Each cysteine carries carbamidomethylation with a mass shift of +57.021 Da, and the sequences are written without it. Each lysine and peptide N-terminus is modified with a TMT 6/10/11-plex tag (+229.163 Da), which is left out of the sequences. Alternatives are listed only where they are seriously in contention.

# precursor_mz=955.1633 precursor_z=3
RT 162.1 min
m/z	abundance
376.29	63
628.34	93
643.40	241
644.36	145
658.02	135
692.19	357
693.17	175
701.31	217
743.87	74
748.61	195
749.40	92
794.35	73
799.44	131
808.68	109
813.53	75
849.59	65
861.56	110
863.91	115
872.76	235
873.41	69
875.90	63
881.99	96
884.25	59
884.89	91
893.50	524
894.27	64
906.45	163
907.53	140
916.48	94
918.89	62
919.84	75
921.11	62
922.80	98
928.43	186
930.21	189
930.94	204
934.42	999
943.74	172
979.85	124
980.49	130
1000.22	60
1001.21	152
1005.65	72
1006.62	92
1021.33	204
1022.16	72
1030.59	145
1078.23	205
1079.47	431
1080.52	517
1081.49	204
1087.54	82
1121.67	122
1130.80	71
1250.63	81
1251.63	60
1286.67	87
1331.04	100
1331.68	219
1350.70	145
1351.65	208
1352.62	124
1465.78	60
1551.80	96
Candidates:
- SGLFTNTEPHSITEDVTISAVM[Oxidation]LR: 90%
Modifications: oxidation on M22
Molecular formula: C121[13C]4H204N31[15N]O42S
Share of listed intensity explained: 22%
Protein: Nuclear pore complex protein Nup107 (NUP107, P57740)
Position in protein: 119-142
Species: Homo sapiens
Neutral mass: 2862.468 Da
Residues the ladder does not order: S1-N6, T7-E8, P9-I12, T13-E14, T17-I18, S19-R24
Fragment matches: 1079.47 is b8, 692.19 is y6, 872.76 is b14++, 748.61 is b12-H2O++, 930.21 is b15++, 693.17 is y6 M+1, 906.45 is y8, 1350.70 is y12, 979.85 is b16++, 1005.65 is y9, 849.59 is b6, 921.11 is b15-H2O++

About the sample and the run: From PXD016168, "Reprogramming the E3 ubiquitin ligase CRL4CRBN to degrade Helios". The sample derives from Homo sapiens. Sample conditions: run type: fraction series; strain: Jurkat; material: cells; health: T-cell acute lymphoblastic leukemia cell line; time: 4 hours; tmt channels: vehicle (DMSO) x3, ALV1 1 µM, ALV2 1 µM; fraction: 5. Digestion enzyme: trypsin. Measured on Orbitrap Fusion Lumos (CID). Fragment tolerance: 0.5 m/z.